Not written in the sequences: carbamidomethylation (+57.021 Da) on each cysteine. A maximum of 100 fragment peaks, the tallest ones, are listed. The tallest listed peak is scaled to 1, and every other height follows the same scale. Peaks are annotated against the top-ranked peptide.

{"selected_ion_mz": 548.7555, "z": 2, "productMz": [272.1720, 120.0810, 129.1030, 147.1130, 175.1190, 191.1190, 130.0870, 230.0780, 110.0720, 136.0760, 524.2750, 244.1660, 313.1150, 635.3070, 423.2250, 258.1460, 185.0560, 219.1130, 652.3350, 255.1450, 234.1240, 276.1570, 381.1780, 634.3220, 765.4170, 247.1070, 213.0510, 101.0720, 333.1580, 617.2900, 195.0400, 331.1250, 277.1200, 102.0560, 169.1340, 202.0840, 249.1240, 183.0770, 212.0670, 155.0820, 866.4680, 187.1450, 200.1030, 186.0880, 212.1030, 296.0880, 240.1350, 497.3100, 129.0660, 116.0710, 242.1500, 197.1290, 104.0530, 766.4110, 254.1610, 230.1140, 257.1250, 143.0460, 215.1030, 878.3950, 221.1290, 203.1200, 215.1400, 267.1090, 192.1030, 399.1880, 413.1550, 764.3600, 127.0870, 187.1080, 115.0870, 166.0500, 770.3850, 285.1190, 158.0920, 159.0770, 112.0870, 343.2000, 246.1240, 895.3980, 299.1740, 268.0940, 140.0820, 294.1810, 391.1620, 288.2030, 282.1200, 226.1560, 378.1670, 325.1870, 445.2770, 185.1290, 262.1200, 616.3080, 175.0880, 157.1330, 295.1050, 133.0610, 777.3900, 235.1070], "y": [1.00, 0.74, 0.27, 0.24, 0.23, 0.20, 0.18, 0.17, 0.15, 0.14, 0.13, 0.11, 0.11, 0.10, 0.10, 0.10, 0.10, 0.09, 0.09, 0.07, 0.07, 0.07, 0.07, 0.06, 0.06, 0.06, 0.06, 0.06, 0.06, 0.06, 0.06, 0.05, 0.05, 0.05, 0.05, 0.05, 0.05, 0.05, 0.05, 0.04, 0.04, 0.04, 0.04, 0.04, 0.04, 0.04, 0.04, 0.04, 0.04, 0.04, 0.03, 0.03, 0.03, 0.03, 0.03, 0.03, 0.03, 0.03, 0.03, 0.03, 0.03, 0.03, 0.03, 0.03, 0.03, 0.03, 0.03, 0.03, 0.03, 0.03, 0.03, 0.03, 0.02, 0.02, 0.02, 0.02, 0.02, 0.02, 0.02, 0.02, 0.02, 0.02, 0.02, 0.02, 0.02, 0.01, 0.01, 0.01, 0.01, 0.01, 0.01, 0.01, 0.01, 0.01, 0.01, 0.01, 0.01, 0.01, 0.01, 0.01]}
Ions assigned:
m/z 175.1190: y1 +R
m/z 272.1720: y2 +P
m/z 617.2900: y5 +ETD
m/z 764.3600: y6 +F
m/z 878.3950: y7 +N
m/z 219.1130: b2 +FA
m/z 333.1580: b3 +N
m/z 158.0920: y1-NH3
m/z 254.1610: y2-H2O
m/z 255.1450: y2-NH3
m/z 191.1190: a2
m/z 378.1670: int(FET)
m/z 391.1620: int(NFE)
m/z 102.0560: Imm-E
m/z 112.0870: Imm-R-NH3
m/z 120.0810: Imm-F
Best hit: FANFETDPR
How sure: 0.99
Chemical formula: C49H69N13O16 | Calculated mass: 1095.4985 Da | Explained intensity: 38% | Protein: Pre-rRNA processing protein Esf1 (NCU04485, Q7RYC2) | Location: 21-29 | Organism: Neurospora crassa | Neutral mass: 1095.496 Da

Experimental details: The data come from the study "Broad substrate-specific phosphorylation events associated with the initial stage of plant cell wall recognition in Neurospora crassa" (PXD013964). The analysed material came from Neurospora crassa. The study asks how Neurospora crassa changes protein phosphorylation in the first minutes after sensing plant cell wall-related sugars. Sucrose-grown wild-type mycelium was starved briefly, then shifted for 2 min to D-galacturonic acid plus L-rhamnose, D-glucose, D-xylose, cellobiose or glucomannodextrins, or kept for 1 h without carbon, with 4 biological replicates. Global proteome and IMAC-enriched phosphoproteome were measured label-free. Experimental condition: strain: FGSC 2489; genotype: wild type; medium: Vogel's salts, pre-grown on 2% sucrose; treatment: D-xylose; dose: 2 mM; time: 2 minute. The protease here was trypsin. Which instrument? Q Exactive.